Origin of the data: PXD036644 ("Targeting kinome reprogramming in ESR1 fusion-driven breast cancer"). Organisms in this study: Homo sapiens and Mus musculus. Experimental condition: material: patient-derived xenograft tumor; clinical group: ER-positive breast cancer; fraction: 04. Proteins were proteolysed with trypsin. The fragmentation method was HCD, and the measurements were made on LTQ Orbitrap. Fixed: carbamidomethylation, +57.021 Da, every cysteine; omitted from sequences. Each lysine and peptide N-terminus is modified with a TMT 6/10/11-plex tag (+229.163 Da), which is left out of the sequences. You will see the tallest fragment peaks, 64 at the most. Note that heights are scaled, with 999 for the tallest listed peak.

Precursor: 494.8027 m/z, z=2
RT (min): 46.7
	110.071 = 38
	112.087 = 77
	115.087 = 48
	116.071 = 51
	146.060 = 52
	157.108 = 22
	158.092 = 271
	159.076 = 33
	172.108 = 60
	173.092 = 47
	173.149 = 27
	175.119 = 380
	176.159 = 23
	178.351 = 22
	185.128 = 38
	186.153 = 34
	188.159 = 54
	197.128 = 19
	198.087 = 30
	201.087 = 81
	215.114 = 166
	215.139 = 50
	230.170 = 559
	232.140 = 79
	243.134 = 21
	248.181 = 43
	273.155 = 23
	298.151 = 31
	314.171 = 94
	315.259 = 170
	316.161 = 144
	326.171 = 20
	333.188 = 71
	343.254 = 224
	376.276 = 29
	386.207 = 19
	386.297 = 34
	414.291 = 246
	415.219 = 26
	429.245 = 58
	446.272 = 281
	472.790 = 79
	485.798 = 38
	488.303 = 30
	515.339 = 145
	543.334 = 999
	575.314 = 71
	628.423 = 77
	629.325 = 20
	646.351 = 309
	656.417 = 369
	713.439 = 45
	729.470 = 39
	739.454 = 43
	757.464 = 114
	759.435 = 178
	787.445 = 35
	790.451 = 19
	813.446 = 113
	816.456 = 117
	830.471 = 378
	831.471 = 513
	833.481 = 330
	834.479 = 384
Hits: {"LAELTGR": "99%"}
Modified residues: only the fixed ones
Molecular formula: C40[13C]4H78N11[15N]O13
Calculated monoisotopic mass: 987.5916 Da
Precursor mass error: -0.7 ppm
Share of listed intensity explained: 65%
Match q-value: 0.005
Observed mass: 987.591 Da
Specificity: one end was not made by the enzyme
Order not shown by the fragments: none
Fragment assignments: y1 = 175.119 | y2 = 232.140 | y3 = 333.188 | y4 = 446.272 | y5 = 575.314 | y6 = 646.351 | b1 = 343.254 | b2 = 414.291 | b3 = 543.334 | b4 = 656.417 | b5 = 757.464 | y1-H2O = 157.108 | y1-NH3 = 158.092 | y2-NH3 = 215.114 | y3-NH3 = 316.161 | y4-NH3 = 429.245 | y6-NH3 = 629.325 | b5-H2O = 739.454 | a1 = 315.259 | a2 = 386.297 | a3 = 515.339 | a4 = 628.423 | a5 = 729.470 | precursor-H2O(2+) = 485.798 | internal-TG = 159.076 | internal-AE-CO = 173.092 | internal-LT-H2O = 197.128 | internal-AE = 201.087 | internal-LT = 215.139 | internal-EL = 243.134 | internal-AEL = 314.171 | internal-AELT = 415.219 | imm R-NH3 = 112.087 | whole tag = 230.170